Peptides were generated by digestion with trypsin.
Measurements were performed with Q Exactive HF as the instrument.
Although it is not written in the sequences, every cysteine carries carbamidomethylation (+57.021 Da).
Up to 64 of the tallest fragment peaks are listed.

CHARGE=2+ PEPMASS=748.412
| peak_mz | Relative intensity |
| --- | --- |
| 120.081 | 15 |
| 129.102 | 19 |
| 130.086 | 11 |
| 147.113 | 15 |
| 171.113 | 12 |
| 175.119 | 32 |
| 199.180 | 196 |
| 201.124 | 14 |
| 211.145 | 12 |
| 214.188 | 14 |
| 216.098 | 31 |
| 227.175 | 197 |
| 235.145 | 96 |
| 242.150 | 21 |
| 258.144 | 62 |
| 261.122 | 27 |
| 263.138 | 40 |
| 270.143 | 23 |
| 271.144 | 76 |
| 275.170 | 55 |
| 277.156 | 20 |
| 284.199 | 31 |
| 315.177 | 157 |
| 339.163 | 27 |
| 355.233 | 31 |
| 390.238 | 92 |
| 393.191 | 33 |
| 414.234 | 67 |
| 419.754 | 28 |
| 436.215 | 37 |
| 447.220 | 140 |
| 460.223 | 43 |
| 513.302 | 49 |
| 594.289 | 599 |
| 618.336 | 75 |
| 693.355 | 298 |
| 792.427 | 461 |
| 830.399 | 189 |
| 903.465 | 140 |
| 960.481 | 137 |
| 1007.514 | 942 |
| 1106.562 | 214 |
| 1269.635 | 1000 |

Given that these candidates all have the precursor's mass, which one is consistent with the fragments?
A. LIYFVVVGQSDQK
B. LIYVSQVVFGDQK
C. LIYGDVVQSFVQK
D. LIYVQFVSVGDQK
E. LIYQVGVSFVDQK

It is B, LIYVSQVVFGDQK. Matched b and y fragment ions: 6 for A, 10 for B, 6 for C, 8 for D and 6 for E.

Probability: 99%
Peaks accounted for:
- 147.113: y_1
- 275.170: y_2
- 447.220: y_4
- 594.289: y_5
- 693.355: y_6
- 792.427: y_7
- 1007.514: y_9
- 1269.635: y_11
- 227.175: b_2
- 390.238: b_3
- 129.102: y_1-H2O
- 130.086: y_1-NH3
- 258.144: y_2-NH3
- 903.465: y_8-NH3
- 199.180: a_2
- 216.098: internal SQ
- 235.145: internal YV-CO
- 263.138: internal YV
- 277.156: internal IY
- 414.234: internal VSQV
- 120.081: immonium F